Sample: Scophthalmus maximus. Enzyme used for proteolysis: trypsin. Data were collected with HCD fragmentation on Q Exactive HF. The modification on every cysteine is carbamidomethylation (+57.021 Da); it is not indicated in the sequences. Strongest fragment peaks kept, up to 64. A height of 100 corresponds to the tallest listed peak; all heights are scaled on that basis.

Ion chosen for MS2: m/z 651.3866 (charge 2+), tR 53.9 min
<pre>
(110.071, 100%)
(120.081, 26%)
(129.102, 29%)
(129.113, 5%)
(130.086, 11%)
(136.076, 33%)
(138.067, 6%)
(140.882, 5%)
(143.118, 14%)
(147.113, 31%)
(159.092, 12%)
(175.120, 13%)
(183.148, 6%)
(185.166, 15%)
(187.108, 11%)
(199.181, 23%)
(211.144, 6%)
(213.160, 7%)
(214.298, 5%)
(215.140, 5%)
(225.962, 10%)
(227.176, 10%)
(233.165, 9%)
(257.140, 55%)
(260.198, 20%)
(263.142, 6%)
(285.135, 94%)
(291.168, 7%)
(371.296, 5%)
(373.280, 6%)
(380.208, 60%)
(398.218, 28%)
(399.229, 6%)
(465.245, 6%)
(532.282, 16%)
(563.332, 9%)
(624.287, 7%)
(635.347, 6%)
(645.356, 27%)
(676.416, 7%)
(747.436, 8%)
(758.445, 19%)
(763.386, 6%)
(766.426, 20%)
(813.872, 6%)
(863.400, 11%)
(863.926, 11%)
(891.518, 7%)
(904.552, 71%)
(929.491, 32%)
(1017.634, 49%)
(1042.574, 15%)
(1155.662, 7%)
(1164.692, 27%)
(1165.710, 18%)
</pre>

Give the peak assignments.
{"y1": 147.11, "y2": 260.20, "y3": 373.28, "y8": 904.55, "y9": 1017.63, "y10": 1164.69, "b2": 285.14, "b3": 398.22, "b7": 766.43, "b8": 929.49, "b8++": 465.25, "b9": 1042.57, "b10": 1155.66, "y1-H2O": 129.10, "y1-NH3": 130.09, "b3-H2O": 380.21, "a2": 257.14, "internal LP-CO": 183.15, "internal II-CO": 199.18, "internal LP": 211.14, "internal II": 227.18, "H immonium": 110.07, "F immonium": 120.08, "Y immonium": 136.08}

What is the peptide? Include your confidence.
HFLPTGLYIIK
Match probability: 99%

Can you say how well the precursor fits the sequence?
The expected m/z is 651.3844, making the error +3.3 ppm.

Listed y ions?
y1, y2, y3, y8, y9 and y10.

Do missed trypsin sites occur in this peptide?
Count: 0.